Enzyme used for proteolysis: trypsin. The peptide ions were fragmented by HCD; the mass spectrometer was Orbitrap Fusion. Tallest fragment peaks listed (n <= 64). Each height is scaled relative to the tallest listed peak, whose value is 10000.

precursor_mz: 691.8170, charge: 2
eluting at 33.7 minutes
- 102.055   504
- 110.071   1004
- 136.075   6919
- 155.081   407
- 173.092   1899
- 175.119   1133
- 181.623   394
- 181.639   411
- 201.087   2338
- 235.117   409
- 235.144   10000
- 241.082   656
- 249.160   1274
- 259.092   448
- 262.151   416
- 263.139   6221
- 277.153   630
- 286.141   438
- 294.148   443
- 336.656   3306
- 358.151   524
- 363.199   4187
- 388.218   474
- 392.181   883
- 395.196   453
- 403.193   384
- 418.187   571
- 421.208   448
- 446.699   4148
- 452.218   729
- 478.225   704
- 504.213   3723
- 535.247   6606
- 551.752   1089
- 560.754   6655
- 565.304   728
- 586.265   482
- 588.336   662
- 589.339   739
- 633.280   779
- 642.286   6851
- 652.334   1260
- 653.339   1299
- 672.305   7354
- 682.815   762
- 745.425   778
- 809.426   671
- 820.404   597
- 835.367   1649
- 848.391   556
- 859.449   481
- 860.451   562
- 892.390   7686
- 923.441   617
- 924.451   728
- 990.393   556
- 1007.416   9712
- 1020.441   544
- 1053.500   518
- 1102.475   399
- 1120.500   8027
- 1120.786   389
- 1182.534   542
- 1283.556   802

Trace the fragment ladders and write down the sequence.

With m/z 691.8170 and charge 2+, the precursor has a neutral mass of 1381.619 Da.

y ladder (C-terminus first), start = water + proton (19.018):
y1 175.119: +156.101 = R
y2 262.151: +87.032 = S
y3 363.199: +101.048 = T
y4 478.225: +115.026 = D
y5 535.247: +57.022 = G
y6 672.305: +137.058 = H
y7 835.367: +163.062 = Y
y8 892.390: +57.023 = G
y9 1007.416: +115.026 = D
y10 1120.500: +113.084 = L/I
y11 1283.556: +163.056 = Y
MH+ exceeds the last y ion by 99.07, corresponding to V

We read the b series from the N-terminus, starting from a proton (1.007):
b2 263.139: +262.132 = possibly V + Y
b ion 848.391: +585.252 = an unresolved gap
b ion 1020.441: +172.050 = possibly D + G
(MH+ - H2O) less the final b ion: 344.18 = an unresolved gap

matched_peptide = VYLDGYHGDTSR; calculated_mass = 1381.626 Da. The ladders do not distinguish L from I.

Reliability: almost certain, 99%
What each peak is:
| m/z | ion |
|---|---|
| 110.071 | immonium H |
| 136.075 | immonium Y |
| 175.119 | y1 |
| 235.144 | a2 |
| 249.160 | int YL-CO |
| 262.151 | y2 |
| 263.139 | b2 |
| 277.153 | int YL |
| 286.141 | int LDG |
| 336.656 | y6 2+ |
| 358.151 | int GYH |
| 363.199 | y3 |
| 392.181 | int YLD |
| 418.187 | y7 2+ |
| 446.699 | y8 2+ |
| 478.225 | y4 |
| 504.213 | y9 2+ |
| 535.247 | y5 |
| 551.752 | y10-H2O 2+ |
| 560.754 | y10 2+ |
| 633.280 | y11-H2O 2+ |
| 642.286 | y11 2+ |
| 672.305 | y6 |
| 682.815 | prec-H2O 2+ |
| 835.367 | y7 |
| 848.391 | b7 |
| 892.390 | y8 |
| 990.393 | y9-NH3 |
| 1007.416 | y9 |
| 1020.441 | b9 |
| 1120.500 | y10 |
| 1283.556 | y11 |